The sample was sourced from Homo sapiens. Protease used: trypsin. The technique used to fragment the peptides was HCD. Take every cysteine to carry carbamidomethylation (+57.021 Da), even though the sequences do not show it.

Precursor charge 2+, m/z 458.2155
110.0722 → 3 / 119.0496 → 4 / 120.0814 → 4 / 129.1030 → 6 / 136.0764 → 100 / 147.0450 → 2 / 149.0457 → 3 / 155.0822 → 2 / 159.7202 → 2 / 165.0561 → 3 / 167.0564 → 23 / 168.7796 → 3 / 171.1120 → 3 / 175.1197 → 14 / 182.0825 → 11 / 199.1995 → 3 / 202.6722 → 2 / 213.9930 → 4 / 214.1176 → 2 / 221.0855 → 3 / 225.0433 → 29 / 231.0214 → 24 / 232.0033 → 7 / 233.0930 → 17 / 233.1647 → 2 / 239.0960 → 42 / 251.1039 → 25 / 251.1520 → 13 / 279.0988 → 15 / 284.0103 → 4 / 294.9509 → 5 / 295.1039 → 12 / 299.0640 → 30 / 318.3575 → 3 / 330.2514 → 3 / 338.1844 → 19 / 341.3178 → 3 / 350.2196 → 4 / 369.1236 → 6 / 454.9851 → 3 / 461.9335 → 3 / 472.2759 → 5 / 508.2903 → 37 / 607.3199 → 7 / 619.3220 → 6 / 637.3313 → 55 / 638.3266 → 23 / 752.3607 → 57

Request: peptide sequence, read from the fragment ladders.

For precursor m/z 458.2155 and charge 2+: neutral mass 914.416 Da.

y ions in order from the C-terminus, measured from water plus a proton (19.018):
y1 175.1197: +156.1019 = R
y2 338.1844: +163.0647 = Y
y4 508.2903: +170.1059 = possibly A + V, or G + L/I (order not shown)
y5 637.3313: +129.0410 = E
y6 752.3607: +115.0294 = D
From the final y ion to the full peptide (MH+): 163.06 = Y

Together the steps give YDE[gap 170.1059]YR, with each open stretch written as its mass.

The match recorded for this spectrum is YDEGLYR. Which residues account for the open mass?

Gap 170.1059 -> GL (170.106)
Whole peptide: calculated 914.413 Da, measured 914.416.

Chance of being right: 0.98
Peaks accounted for: 175.1197 y1 | 338.1844 y2 | 508.2903 y4 | 637.3313 y5 | 752.3607 y6 | 279.0988 b2 | 619.3220 y5-18 | 251.1039 a2 | 171.1120 GL internal | 136.0764 imm Y